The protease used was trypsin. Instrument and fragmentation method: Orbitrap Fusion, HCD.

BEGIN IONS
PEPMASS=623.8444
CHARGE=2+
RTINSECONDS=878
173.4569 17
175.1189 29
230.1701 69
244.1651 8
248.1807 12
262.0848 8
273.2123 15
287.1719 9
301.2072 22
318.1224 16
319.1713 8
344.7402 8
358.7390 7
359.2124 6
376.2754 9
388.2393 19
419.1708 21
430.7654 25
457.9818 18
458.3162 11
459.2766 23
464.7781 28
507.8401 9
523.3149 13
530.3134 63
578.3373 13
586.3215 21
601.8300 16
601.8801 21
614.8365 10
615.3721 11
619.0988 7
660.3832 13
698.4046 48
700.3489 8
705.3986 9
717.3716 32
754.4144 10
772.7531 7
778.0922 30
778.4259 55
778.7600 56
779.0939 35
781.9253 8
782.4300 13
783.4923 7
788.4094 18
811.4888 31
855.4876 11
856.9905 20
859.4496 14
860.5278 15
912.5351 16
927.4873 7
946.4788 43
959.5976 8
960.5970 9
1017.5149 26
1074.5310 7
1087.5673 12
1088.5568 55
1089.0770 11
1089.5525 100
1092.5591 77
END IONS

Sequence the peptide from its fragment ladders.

In neutral form, the 2+ precursor at m/z 623.8444 has a mass of 1245.674 Da.

The y ions, taken from the C-terminus, build up from water plus a proton (19.018):
y1 175.1189: +156.1011 = R
y 717.3716: +542.2527 = residues not identified by this step
y 788.4094: +71.0378 = A
y 859.4496: +71.0402 = A
y 946.4788: +87.0292 = S
End of the y ladder to MH+: 300.20 = A with the terminal +229.16

b ions read from the N-terminal end; the starting point is a proton (1.007):
b1 301.2072: +300.1999 = A with the terminal +229.16
b2 388.2393: +87.0321 = S
b3 459.2766: +71.0373 = A
b4 530.3134: +71.0368 = A
b6 698.4046: +168.0912 = a gap, perhaps A + P
b7 811.4888: +113.0842 = L/I
b8 912.5351: +101.0463 = T
From the final b ion to the full peptide (MH+, water subtracted): 316.14 = a gap, perhaps C(+57.02) + R

Between the cleavages of b 912.5351 and y 175.1189, by the precursor mass: 160.03 = C(+57.02)

From these steps alone: [+229.1629]-ASAA[gap 168.0912]LTC[+57.0215]R. I and L are not distinguished.

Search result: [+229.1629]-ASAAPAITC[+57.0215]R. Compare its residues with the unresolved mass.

PA accounts for the 168.0912 gap (calc. 168.090).
The whole peptide comes to 1245.670 Da, against 1245.674 measured.

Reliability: high, 99%
Labelled peaks: y1 175.1189 | tag ion 230.1701 | a1 273.2123 | b1 301.2072 | y2-NH3 318.1224 | b2 388.2393 | y3-NH3 419.1708 | b3 459.2766 | b4 530.3134 | precursor-H2O 2+ 614.8365 | b6 698.4046 | y6-NH3 700.3489 | y6 717.3716 | a7 783.4923 | y7 788.4094 | b7 811.4888 | y8 859.4496 | b8 912.5351 | y9 946.4788